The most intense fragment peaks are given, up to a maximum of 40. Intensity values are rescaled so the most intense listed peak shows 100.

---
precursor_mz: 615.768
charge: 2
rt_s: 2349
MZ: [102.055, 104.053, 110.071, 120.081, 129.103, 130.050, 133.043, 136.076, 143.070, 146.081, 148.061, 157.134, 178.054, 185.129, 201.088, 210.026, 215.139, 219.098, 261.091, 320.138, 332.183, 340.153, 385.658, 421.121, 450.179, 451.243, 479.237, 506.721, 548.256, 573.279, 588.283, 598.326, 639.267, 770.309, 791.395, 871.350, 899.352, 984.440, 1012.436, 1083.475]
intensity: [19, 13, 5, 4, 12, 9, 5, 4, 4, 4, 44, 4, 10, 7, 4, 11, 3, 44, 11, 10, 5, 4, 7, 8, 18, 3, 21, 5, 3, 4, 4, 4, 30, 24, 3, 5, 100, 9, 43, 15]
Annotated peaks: immonium E (102.055), immonium M (104.053), immonium H (110.071), y1-H2O (130.050), immonium C(cam) (133.043), y1 (148.061), internal-LA-CO (157.134), internal-LA (185.129), y2-H2O (201.088), y2 (219.098), internal-ME (261.091), b6(2+) (320.138), y3 (332.183), b7(2+) (385.658), internal-C[+57.0215]ME (421.121), b8(2+) (450.179), a5 (451.243), b5 (479.237), b9(2+) (506.721), b6 (639.267), b7 (770.309), b8 (899.352), a9 (984.440), b9 (1012.436), b10 (1083.475)
ID: HGQGVC[+57.0215]MELAE - 99%
Modifications: carbamidomethylation on C6; Elemental formula: C49H79N15O18S2; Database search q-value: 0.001; Protein match: Insulin-like growth factor-binding protein 4 (IGFBP4, P22692); Position in protein: 95-105; Protein's organism: Homo sapiens; Stretches of unproven order: H1-V5

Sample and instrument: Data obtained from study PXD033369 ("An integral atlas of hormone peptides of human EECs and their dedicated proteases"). Species sampled: Homo sapiens. Recorded for this sample: genotype: wild type. The peptides were not produced by a protease digestion step. Instrument for these spectra: Orbitrap Exploris 480.